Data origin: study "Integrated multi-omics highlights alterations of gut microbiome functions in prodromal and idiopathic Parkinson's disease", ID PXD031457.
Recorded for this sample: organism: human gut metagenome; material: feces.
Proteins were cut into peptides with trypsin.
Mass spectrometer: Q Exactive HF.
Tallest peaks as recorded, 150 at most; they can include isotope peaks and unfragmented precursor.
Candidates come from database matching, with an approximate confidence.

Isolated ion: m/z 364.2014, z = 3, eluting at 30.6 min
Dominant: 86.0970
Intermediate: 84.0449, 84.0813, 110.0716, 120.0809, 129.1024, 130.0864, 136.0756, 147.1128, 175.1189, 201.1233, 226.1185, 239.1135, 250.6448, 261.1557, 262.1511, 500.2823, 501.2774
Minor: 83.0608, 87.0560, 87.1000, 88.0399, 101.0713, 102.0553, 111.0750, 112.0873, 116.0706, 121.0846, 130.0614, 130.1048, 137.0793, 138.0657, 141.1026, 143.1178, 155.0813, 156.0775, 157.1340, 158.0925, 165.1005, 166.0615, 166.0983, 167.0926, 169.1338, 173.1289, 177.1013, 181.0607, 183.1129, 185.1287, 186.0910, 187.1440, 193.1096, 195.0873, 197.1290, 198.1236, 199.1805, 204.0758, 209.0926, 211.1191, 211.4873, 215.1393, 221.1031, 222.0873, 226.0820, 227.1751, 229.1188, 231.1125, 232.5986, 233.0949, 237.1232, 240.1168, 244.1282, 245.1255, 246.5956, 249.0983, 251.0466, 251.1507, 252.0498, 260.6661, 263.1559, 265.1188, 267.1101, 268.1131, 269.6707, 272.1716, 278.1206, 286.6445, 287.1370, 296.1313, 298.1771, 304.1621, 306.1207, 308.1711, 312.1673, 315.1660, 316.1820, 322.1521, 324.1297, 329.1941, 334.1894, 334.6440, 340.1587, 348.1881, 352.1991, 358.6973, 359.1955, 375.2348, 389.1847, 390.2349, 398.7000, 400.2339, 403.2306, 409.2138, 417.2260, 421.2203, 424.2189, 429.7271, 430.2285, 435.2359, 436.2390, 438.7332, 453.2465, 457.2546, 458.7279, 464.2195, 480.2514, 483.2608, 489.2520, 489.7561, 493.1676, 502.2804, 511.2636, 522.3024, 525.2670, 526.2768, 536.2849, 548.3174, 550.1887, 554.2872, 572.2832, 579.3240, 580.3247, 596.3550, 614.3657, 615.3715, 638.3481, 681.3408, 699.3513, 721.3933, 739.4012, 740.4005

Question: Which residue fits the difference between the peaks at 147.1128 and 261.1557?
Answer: The peaks are 114.0429 apart, matching asparagine (N) with residue mass 114.0429.

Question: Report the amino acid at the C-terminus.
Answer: Lysine, i.e. K.

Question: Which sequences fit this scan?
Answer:
* LTHTLTYNK: 0.99

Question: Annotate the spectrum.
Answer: 84.0813 [imm(K-NH3)] | 86.0970 [imm(L/I)] | 87.0560 [imm(N)] | 87.1000 [imm(L/I) iso1] | 110.0716 [imm(H)] | 111.0750 [imm(H) iso1] | 129.1024 [y1-H2O] | 130.0864 [y1-NH3] | 130.1048 [y1-H2O iso1] | 136.0756 [imm(Y)] | 137.0793 [imm(Y) iso1] | 147.1128 [y1] | 187.1440 [a2] | 197.1290 [b2-H2O] | 215.1393 [b2] | 244.1282 [y2-NH3] | 261.1557 [y2] | 322.1521 [int(THT-H2O)] | 334.1894 [b6++] | 340.1587 [int(THT)] | 352.1991 [b3] | 424.2189 [y3] | 429.7271 [y7-H2O++] | 430.2285 [y7-H2O++ iso1] | 435.2359 [b4-H2O] | 436.2390 [b4-H2O iso1] | 438.7332 [y7++] | 453.2465 [b4] | 480.2514 [y8-H2O++] | 489.2520 [y8++] | 489.7561 [y8++ iso1] | 525.2670 [y4] | 548.3174 [b5-H2O] | 638.3481 [y5] | 721.3933 [y6-H2O] | 739.4012 [y6] | 740.4005 [y6 iso1]

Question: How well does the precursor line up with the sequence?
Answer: The calculated m/z equals 364.2012; accordingly, the error equals +0.5 ppm.

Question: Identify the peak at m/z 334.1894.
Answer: m/z 334.1894, ion b6++, the first 6 residues (LTHTLT), charge 2+.